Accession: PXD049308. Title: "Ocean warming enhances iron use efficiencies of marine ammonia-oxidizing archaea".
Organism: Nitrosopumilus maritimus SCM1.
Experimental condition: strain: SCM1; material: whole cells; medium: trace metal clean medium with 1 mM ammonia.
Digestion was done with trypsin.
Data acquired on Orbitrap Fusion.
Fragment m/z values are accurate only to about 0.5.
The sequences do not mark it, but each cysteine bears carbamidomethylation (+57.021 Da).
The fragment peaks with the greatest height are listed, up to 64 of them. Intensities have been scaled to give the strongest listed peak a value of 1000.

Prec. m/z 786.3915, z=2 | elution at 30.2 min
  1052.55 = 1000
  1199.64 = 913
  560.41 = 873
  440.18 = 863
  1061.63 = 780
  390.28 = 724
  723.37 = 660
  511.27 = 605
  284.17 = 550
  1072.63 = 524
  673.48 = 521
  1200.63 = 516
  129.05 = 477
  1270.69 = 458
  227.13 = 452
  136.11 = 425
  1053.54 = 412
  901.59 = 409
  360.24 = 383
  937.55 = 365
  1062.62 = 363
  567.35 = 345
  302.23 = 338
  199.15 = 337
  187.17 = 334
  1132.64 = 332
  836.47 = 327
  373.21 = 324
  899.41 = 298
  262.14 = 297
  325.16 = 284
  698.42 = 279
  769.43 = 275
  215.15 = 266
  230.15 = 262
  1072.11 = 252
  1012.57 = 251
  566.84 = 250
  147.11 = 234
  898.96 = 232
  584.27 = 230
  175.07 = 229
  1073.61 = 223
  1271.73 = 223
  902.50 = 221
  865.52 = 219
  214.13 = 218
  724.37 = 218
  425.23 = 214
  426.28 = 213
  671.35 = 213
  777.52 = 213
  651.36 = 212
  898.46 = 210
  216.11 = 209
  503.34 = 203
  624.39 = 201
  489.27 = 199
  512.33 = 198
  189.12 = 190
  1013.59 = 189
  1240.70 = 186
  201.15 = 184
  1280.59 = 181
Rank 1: (pyro)-QVNDACDILGIKDK, probability 99%
Calculated mass: 1570.7661 Da | Bond coverage: 10 of 13 | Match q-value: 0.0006 | Species: Nitrosopumilus maritimus | Order not shown by the fragments: Q1-N3, D7-I8
What each peak is: 560.41 y5+, 440.18 b4+, 1061.63 y9+, 390.28 y3+, 511.27 b5+, 673.48 y6+, 129.05 y1-H2O+, 901.59 y8+, 1062.62 y9+ isotope, 1132.64 y10+, 899.41 b8+, 262.14 y2+, 325.16 b3+, 769.43 y7-NH3+ or b7-NH3+, 1012.57 b9+, 566.84 y10++, 147.11 y1+, 902.50 y8+ isotope, 671.35 b6+, 777.52 parent-H2O++, 503.34 y4+, 624.39 y11++, 512.33 b5+ isotope, 1013.59 b9+ isotope